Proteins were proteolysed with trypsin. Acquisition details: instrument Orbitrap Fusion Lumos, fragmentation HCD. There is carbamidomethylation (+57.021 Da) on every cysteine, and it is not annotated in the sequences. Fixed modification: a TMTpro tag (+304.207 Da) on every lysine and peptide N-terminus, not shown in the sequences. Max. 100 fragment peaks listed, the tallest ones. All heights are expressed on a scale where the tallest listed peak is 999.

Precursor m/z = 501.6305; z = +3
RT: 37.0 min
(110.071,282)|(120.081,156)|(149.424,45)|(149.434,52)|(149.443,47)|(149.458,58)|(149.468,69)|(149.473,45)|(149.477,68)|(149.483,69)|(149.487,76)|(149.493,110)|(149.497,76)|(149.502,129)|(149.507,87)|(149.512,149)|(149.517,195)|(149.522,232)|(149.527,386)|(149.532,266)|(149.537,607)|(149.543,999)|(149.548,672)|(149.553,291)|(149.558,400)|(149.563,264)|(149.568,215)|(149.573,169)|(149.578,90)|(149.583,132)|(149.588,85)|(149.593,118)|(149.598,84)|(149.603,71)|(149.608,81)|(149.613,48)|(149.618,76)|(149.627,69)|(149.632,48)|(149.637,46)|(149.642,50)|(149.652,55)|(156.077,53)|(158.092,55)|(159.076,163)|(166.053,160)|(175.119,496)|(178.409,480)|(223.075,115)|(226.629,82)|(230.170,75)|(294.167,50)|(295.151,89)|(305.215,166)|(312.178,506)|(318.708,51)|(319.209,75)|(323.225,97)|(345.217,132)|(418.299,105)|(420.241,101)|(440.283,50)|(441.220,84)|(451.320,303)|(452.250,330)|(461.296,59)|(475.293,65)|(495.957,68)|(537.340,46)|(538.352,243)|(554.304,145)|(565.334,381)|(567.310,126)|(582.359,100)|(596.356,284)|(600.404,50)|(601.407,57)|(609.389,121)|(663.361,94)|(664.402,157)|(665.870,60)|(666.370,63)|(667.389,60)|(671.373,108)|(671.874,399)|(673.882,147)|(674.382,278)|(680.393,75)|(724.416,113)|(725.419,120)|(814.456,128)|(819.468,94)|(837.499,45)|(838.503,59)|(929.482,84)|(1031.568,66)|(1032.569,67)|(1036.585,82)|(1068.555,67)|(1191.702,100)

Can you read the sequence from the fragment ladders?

The precursor has m/z 501.6305 and charge 3+, which gives a neutral mass of 1501.870 Da.

y ladder, starting at 19.018 for water plus a proton, read from the C-terminus:
y1 175.119: +156.101 = R
y2 312.178: +137.059 = H
y3 441.220: +129.042 = E
y4 554.304: +113.084 = L/I
y5 667.389: +113.085 = L/I
y6 814.456: +147.067 = F
y7 929.482: +115.026 = D
MH+ minus the last y ion: 573.39 = a gap, perhaps L/I + R, after taking off the terminal +304.21

b ions, from the N-terminus, starting at a proton (1.007):
b1 418.299: +417.292 = L/I with the terminal +304.21
b(n) 1191.702: +773.403 = a gap, not read here
How far from the last b ion to MH+ minus water? 293.16 = a gap, perhaps H + R

b 418.299 plus y 929.482 differs from the neutral mass plus two protons by 156.10 = R

Sequence matched: LRDFLLEHR (theoretical mass 1501.869 Da). These steps cannot tell L from I.

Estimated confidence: 99%
Ion assignments: 110.071: imm. H, 120.081: imm. F, 158.092: y(1)-NH3, 175.119: y(1), 294.167: y(2)-H2O, 295.151: y(2)-NH3, 305.215: whole tag, 312.178: y(2), 345.217: b(3)++, 418.299: b(1), 441.220: y(3), 475.293: b(5)++, 495.957: p-NH3+++, 554.304: y(4), 596.356: b(7)++, 667.389: y(5), 814.456: y(6), 819.468: b(4)-NH3, 929.482: y(7), 1068.555: y(8)-NH3, 1191.702: b(7)